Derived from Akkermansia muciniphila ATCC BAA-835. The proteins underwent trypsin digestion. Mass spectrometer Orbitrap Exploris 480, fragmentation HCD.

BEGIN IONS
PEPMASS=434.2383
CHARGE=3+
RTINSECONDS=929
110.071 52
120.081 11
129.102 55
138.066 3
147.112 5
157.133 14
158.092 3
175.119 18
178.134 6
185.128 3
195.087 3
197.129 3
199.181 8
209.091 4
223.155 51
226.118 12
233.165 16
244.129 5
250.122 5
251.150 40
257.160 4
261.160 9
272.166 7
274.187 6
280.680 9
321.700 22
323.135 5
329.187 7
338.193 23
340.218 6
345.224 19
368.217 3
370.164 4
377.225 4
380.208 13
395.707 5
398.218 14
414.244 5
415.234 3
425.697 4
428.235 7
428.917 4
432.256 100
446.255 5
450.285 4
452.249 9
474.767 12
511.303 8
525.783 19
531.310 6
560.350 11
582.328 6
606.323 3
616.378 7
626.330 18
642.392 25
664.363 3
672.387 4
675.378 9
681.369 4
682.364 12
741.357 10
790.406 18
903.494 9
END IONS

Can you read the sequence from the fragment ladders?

The precursor has m/z 434.2383 and charge 3+, which gives a neutral mass of 1299.693 Da.

y series (read from the C-terminus; start 19.018, water plus a proton):
y1 175.119: +156.101 = R
y2 274.187: +99.068 = V
y3 345.224: +71.037 = A
y4 432.256: +87.032 = S
y5 560.350: +128.094 = K
y6 675.378: +115.028 = D
y7 790.406: +115.028 = D
y8 903.494: +113.088 = L/I
Mass difference, last y ion to MH+: 397.21 = unidentified residues

b ions in order from the N-terminus, measured from a proton (1.007):
b2 251.150: +250.143 = a gap (could be H + L/I, in either order)
b3 398.218: +147.068 = F
b4 511.303: +113.085 = L/I
b5 626.330: +115.027 = D
b6 741.357: +115.027 = D

That gives [250.143 Da]FLDDKSAVR; these steps do not settle the rest. Read L as L or I.

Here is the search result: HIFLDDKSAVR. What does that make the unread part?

HI accounts for the 250.143 gap (calc. 250.143).
Total: 1299.694 Da calculated, 1299.693 Da from the precursor.

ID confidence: 0.99
Peak labels: 110.071: H immonium, 120.081: F immonium, 158.092: y1-NH3, 175.119: y1, 223.155: a2, 233.165: internal IF-CO, 244.129: internal DK, 251.150: b2, 257.160: y2-NH3, 261.160: internal IF, 272.166: y5-NH3^2+, 274.187: y2, 280.680: y5^2+, 329.187: y6-H2O^2+, 338.193: y6^2+, 345.224: y3, 380.208: b3-H2O, 395.707: y7^2+, 398.218: b3, 414.244: y4-H2O, 415.234: y4-NH3, 428.235: parent-H2O^3+, 432.256: y4, 452.249: y8^2+, 511.303: b4, 525.783: y9^2+, 560.350: y5, 582.328: y10^2+, 626.330: b5, 675.378: y6, 741.357: b6, 790.406: y7, 903.494: y8